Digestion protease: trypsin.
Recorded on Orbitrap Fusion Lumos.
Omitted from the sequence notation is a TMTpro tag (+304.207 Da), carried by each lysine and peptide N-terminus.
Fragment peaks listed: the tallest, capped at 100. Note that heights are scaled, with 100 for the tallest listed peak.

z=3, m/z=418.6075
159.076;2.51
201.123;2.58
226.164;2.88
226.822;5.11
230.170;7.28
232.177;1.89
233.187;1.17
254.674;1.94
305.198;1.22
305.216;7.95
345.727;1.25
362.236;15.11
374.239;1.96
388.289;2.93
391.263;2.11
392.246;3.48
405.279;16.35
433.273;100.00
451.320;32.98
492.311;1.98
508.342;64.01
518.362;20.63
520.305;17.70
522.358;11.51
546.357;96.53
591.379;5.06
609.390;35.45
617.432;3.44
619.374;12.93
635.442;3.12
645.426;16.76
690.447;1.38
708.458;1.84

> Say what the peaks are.
mz,ion
451.320,y1+
226.164,y1++
508.342,y2+
254.674,y2++
609.390,y3+
305.198,y3++
708.458,y4+
362.236,b1+
433.273,b2+
546.357,b3+
645.426,b4+
591.379,y3-H2O+
690.447,y4-H2O+
345.727,y4-H2O++
405.279,a2+
518.362,a3+
617.432,a4+
159.076,internal TG
201.123,internal VT
305.216,intact tag

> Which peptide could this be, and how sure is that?
GAIVTGK
Estimated confidence: 0.99